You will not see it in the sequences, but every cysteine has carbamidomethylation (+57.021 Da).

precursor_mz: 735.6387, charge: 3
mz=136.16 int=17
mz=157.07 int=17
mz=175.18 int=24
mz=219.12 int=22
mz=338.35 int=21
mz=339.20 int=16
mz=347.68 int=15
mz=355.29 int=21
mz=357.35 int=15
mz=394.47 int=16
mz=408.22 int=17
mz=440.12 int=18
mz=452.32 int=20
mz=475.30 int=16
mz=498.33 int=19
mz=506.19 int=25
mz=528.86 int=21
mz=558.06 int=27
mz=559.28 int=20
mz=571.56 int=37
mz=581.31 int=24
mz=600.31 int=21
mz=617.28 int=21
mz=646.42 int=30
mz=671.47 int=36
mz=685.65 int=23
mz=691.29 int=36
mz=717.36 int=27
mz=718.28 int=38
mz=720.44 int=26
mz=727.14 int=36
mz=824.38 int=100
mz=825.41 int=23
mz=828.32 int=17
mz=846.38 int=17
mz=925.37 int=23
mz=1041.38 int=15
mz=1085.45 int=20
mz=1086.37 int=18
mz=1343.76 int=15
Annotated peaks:
  175.18 y1
  338.35 y2
  727.14 y5
  824.38 y6
  925.37 y7
  1085.45 y8
  671.47 y10++
  691.29 b12++
  157.07 y1-H2O
  581.31 y4-H2O
  846.38 b8-NH3
  219.12 a2
  136.16 Imm-Y
  825.41 y6 iso1
Candidate peptides:
1. VFCSPSQGPCCTPQCTYR	90%
Modifications: only the fixed ones | Formula: C90H137N27O30S4 | Theoretical neutral mass: 2203.8908 Da | Matched intensity: 43% | Backbone bonds with an ion: 7 of 17 | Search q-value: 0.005 | Protein match: Disintegrin and metalloproteinase domain-containing protein 10 (adam10a, A0A1D5NT24) | Protein positions: 514-531 | Species: Danio rerio | Neutral mass: 2203.894 Da | Order not shown by the fragments: V1-G8, P9-C10, Q14-T16

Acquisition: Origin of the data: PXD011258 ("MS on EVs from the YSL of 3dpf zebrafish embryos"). Source organism: Danio rerio. Sample details: material: extracellular vesicles. Digested with trypsin. The peptide ions were fragmented by HCD; the mass spectrometer was LTQ Orbitrap. Fragment tolerance: 0.5 m/z.